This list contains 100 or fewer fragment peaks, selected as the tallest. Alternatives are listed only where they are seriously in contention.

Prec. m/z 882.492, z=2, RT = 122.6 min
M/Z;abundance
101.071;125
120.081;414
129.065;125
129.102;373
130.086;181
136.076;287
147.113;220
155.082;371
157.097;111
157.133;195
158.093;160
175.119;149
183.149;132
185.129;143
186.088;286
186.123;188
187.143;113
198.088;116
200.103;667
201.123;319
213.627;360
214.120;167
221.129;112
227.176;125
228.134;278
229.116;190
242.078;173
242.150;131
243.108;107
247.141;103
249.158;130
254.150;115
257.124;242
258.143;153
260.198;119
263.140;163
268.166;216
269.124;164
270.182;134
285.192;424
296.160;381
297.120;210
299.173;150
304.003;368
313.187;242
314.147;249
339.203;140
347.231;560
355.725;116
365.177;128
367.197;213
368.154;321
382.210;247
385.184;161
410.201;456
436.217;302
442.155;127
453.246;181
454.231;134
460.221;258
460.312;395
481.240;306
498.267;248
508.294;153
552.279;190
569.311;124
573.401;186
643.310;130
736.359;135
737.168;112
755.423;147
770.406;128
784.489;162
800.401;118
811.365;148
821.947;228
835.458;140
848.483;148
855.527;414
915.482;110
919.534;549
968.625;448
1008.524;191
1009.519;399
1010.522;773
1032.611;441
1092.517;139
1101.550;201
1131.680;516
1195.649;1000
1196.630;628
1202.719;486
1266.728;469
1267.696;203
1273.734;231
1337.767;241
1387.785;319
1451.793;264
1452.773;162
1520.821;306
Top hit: AGAINAAYLAM[+15.9949]QILSLK, 99%
Modifications: oxidation on M11; Cleavages seen: 14 of 16; Species: Helicobacter cinaedi; Residues the ladder does not order: A1-G2, M11-Q12
Fragment ions: 101.071 -> a2 | 129.065 -> b2 | 129.102 -> y1-H2O | 130.086 -> y1-NH3 | 136.076 -> immonium Y | 147.113 -> y1 | 200.103 -> b3 | 242.150 -> internal GAI | 257.124 -> internal NAA | 260.198 -> y2 | 285.192 -> a4 | 299.173 -> internal AIN | 313.187 -> b4 | 347.231 -> y3 | 410.201 -> b5-NH3 | 460.221 -> internal LAM[+15.9949]Q | 460.312 -> y4 | 481.240 -> b6-NH3 | 498.267 -> b6 | 508.294 -> y9-NH3^2 | 552.279 -> b7-NH3 | 569.311 -> b7 | 573.401 -> y5 | 784.489 -> y7-CH4SO | 848.483 -> y7 | 855.527 -> y8-CH4SO | 919.534 -> y8 | 1032.611 -> y9 | 1131.680 -> y10-CH4SO | 1202.719 -> y11-CH4SO | 1266.728 -> y11 | 1337.767 -> y12 | 1451.793 -> y13

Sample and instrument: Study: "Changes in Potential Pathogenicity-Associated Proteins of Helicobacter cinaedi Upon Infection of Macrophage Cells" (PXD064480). Sample organism: Helicobacter cinaedi CCUG 18818 = ATCC BAA-847. For digestion, trypsin was used. Data acquired on Q Exactive HF.